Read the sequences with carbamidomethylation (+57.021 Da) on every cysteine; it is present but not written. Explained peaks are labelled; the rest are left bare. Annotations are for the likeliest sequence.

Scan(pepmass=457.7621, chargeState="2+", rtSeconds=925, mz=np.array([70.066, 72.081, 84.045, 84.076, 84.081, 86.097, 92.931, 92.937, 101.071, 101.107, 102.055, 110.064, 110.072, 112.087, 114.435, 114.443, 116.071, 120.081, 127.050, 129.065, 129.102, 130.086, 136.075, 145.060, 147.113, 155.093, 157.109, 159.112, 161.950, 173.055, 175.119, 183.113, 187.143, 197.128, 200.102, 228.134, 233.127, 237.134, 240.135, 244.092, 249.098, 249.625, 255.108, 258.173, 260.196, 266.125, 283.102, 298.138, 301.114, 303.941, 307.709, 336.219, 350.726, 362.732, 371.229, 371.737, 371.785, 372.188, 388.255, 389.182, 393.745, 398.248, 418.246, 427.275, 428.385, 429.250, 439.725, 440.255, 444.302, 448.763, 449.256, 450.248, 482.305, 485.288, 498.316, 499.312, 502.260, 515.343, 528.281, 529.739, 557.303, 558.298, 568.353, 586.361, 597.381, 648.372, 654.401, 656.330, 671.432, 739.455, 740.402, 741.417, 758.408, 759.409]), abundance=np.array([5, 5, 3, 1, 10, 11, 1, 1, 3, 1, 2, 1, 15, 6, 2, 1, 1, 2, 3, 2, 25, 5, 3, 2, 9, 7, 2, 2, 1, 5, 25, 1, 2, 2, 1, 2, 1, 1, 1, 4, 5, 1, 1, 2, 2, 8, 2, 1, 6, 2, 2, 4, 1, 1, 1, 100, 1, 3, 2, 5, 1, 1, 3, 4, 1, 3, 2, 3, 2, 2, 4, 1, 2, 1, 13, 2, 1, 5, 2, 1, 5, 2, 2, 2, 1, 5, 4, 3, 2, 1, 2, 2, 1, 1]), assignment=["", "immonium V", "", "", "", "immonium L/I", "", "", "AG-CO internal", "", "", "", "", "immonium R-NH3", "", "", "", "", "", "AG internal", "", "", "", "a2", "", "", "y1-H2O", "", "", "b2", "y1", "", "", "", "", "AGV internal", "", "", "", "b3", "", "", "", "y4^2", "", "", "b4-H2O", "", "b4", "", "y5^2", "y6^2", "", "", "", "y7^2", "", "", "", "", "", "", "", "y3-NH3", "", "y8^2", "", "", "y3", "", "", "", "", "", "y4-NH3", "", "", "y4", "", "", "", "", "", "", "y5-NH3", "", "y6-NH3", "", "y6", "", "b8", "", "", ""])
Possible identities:
- GDAGVALRR, probability 0.99
Precursor mass error: +0.3 ppm | Backbone bonds with an ion: 7 of 8 | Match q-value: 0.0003 | Precursor neutral mass: 913.510 Da

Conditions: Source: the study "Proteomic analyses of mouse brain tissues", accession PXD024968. Taxon: Mus musculus. Proteins were cut into peptides with trypsin. Fragmentation: HCD; instrument: Q Exactive HF.